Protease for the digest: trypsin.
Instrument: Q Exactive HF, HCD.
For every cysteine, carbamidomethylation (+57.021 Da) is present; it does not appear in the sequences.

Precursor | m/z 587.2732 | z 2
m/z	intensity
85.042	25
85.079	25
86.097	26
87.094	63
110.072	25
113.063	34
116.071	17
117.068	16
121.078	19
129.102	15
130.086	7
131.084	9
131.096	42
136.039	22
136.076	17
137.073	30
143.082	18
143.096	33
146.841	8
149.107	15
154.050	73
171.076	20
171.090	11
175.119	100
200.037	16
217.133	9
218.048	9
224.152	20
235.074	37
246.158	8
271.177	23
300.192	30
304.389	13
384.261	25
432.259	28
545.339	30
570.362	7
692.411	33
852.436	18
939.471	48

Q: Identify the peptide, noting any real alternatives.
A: {"SM[Oxidation]SCFLSVAR": 0.99}

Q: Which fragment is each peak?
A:
- 86.097: immonium L/I
- 171.076: b2-CH4SO
- 175.119: y1
- 235.074: b2
- 246.158: y2
- 300.192: int(LSV)
- 432.259: y4
- 545.339: y5
- 692.411: y6
- 852.436: y7
- 939.471: y8